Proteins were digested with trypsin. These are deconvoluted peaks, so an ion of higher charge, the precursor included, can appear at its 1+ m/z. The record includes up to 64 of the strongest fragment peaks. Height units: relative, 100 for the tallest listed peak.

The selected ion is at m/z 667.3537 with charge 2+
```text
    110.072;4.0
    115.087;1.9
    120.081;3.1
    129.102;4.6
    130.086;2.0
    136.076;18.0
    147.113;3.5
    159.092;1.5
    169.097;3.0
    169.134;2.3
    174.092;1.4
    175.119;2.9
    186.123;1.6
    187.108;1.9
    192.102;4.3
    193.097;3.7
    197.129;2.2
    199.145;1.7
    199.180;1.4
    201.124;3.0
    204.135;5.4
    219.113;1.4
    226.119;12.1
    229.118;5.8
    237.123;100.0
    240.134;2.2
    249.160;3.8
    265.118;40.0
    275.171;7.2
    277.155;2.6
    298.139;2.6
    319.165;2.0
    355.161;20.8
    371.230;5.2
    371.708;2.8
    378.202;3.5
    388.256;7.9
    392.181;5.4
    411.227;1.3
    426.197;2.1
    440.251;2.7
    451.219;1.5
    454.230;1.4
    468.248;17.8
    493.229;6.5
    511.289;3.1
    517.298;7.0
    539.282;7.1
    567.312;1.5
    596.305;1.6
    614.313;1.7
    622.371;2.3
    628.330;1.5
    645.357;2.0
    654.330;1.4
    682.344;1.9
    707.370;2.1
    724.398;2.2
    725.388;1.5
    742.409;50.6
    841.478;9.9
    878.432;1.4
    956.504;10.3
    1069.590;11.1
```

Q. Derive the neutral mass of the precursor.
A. 1332.693 Da, i.e. (m/z − 1.00728) × 2.

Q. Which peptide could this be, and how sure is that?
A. TYLDVPQELAGK, probability 99%

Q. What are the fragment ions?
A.
ion	m/z
y1-18	129.10
y1-17	130.09
imm Y	136.08
y1	147.11
internal-VP-28	169.13
y2-18	186.12
y2-17	187.11
internal-VP	197.13
internal-LD-28	201.12
y2	204.14
internal-PQ	226.12
internal-LD	229.12
a2	237.12
internal-YL-28	249.16
b2	265.12
y3	275.17
internal-YL	277.16
internal-PQE	355.16
y4-17	371.23
y7^2+	371.71
b3	378.20
y4	388.26
internal-YLD	392.18
internal-VPQE	454.23
internal-PQEL	468.25
b4	493.23
y5	517.30
internal-PQELA	539.28
internal-PQELAG	596.31
y6-17	628.33
y6	645.36
y7-18	724.40
y7-17	725.39
y7	742.41
y8	841.48
y9	956.50
y10	1069.59

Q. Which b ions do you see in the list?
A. b2, b3 and b4.

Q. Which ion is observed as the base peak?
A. At m/z 237.123 the ion is a2, which denotes the first 2 residues (TY), charge 1+, minus CO.